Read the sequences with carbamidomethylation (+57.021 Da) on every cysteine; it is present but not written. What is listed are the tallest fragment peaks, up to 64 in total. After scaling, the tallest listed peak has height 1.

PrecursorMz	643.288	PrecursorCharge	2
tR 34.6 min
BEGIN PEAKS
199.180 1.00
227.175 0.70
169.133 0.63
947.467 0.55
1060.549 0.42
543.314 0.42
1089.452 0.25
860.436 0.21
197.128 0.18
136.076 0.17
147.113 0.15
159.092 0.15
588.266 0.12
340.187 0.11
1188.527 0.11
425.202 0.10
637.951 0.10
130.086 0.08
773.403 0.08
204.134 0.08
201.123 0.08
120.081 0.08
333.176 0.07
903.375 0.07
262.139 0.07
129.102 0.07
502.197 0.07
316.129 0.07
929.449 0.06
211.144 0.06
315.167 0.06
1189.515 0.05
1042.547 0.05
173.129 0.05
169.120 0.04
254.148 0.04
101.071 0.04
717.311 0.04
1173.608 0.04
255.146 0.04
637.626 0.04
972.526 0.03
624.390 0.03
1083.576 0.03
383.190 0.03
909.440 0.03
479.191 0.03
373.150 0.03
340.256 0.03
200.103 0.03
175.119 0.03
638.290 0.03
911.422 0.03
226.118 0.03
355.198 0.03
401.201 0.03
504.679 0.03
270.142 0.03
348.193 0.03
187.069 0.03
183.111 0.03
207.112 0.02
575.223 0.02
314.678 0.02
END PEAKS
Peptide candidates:
1) PVGEWEYYDK (prob. 99%)
Monoisotopic mass: 1284.5663 Da | Explained intensity: 32% | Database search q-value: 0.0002 | Neutral mass: 1284.561 Da
Peaks accounted for: y1 147.113 | y2 262.139 | y3 425.202 | y4 588.266 | y5 717.311 | y8 1089.452 | y9 1188.527 | b2 197.128 | b3 254.148 | b4 383.190 | y1-H2O 129.102 | y1-NH3 130.086 | a2 169.133 | a4 355.198 | int. GEW 373.150 | int. WEY 479.191 | int. GEWE 502.197 | imm Y 136.076 | imm W 159.092

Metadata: Proteolysis: trypsin. The measurements used Q Exactive HF as the mass spectrometer and HCD for fragmentation.